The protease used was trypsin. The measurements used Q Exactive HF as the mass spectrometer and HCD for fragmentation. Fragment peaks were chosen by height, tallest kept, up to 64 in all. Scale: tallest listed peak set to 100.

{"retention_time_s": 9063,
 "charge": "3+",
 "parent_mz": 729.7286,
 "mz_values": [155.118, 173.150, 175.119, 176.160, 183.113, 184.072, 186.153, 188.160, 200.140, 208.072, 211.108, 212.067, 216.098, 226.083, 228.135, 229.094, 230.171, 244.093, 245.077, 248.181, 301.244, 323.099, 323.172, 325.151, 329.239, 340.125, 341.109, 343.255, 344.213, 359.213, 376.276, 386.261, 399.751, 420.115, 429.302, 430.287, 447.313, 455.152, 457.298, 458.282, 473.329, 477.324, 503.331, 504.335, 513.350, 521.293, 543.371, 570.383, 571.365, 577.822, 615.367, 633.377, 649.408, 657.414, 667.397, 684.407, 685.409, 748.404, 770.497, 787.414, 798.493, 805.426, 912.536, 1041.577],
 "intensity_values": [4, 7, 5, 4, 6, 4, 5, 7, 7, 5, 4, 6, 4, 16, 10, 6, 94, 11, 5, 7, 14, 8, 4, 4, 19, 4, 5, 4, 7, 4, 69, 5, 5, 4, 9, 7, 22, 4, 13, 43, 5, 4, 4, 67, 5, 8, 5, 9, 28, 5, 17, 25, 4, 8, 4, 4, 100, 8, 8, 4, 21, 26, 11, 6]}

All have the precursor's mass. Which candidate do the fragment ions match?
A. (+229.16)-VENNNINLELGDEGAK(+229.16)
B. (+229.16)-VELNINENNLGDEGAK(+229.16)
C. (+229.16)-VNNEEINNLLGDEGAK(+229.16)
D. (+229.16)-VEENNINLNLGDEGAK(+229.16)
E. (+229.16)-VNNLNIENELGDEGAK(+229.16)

B. Matched b and y ions per candidate: 8 for A, 13 for B, 7 for C, 8 for D and 7 for E.

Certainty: confident, 99%
Ions assigned:
- b4, 685.409
- tag ion, 230.171
- y1, 376.276
- y3, 504.335
- b2, 458.282
- b3, 571.365
- y6, 805.426
- y4, 633.377
- y2, 447.313
- b5, 798.493
- b1, 329.239
- y4-18, 615.367
- int. NE-18, 226.083
- a1, 301.244
- b6, 912.536
- int. NE, 244.093
- int. LN, 228.135
- y2-18, 429.302
- a4, 657.414
- a5, 770.497
- y5, 748.404
- int. LN-28, 200.140
- a2, 430.287
- b7, 1041.577
- int. NN, 229.094
- a3, 543.371
- int. DE, 245.077
- int. NE-28, 216.098
- y6-18, 787.414
- b4-18, 667.397